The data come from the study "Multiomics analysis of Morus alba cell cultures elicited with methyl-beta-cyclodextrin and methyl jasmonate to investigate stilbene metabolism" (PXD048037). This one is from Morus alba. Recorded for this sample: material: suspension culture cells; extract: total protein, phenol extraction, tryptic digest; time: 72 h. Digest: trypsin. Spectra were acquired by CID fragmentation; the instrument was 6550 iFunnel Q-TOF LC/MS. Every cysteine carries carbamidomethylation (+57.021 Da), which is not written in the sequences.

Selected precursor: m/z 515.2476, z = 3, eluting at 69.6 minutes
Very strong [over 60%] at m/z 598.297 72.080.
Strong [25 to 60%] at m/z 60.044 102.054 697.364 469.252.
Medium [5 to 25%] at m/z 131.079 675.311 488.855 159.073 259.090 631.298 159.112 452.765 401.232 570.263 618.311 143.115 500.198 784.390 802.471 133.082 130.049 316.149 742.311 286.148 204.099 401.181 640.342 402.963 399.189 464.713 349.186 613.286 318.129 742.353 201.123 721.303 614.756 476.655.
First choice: SAEELTESVEFFR
ID confidence: 0.99
Mods: none
Molecular formula: C68H102N16O25
Precursor error: +0.5 ppm
Share of listed intensity explained: 60%
From protein: Chalcone-flavonone isomerase family protein (CHI, I4CHN2)
Neutral mass: 1542.721 Da
Matched peaks: y4+ (598.297); immonium V (72.080); a1+ (60.044); immonium E (102.054); y5+ (697.364); y3+ (469.252); a2+ (131.079); b2+ (159.073); int EE (259.090); b6+ (631.298); y6+ (784.390); int ESV (316.149); b7-H2O+ (742.311); y5++ (349.186); b6-H2O+ (613.286); int TES (318.129)